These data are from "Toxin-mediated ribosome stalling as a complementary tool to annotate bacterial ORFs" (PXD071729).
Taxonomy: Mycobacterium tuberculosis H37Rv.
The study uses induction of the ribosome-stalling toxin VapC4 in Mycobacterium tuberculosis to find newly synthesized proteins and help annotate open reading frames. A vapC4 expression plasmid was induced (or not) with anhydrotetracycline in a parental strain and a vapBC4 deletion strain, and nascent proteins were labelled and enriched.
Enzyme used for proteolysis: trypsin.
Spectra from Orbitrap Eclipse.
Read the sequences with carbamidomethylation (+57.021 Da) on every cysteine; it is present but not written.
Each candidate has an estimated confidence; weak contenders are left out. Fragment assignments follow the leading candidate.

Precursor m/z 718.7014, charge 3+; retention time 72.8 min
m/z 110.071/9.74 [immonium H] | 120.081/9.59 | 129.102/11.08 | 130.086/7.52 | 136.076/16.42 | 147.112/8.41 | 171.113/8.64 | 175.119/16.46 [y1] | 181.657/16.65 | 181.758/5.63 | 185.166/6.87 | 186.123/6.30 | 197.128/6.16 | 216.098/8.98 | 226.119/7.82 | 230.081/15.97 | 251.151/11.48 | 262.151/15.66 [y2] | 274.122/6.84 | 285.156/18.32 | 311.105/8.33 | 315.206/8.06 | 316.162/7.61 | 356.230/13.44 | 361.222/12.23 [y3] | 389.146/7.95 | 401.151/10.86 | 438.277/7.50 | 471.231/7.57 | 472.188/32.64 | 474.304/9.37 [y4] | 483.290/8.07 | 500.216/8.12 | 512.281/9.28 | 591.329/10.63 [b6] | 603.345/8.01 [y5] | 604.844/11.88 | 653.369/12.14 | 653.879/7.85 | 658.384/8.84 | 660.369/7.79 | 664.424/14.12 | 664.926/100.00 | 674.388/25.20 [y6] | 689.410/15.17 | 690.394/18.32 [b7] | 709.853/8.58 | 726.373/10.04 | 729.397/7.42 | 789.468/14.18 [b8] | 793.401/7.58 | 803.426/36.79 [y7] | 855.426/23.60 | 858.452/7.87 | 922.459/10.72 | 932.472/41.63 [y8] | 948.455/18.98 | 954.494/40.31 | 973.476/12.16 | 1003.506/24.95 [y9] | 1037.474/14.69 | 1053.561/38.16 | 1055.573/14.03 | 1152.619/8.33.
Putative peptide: LPHTAAVVTNM[Oxidation]AEEAELVSR - 0.99
Protein: ESX-1 secretion system protein EccCa1 (eccCa1, P9WNB3)
Taxon: Mycobacterium tuberculosis
Residues the ladder does not order: L1-A6, T9-M11
Apparently also in the isolation window: LGNVVVEVDHLDK, charge 2, m/z 718.89; its peaks: y1 147.112, b2 171.113, b3 285.156, b5 483.290, y4 512.281, y7 855.426, y8 954.494, y9 1053.561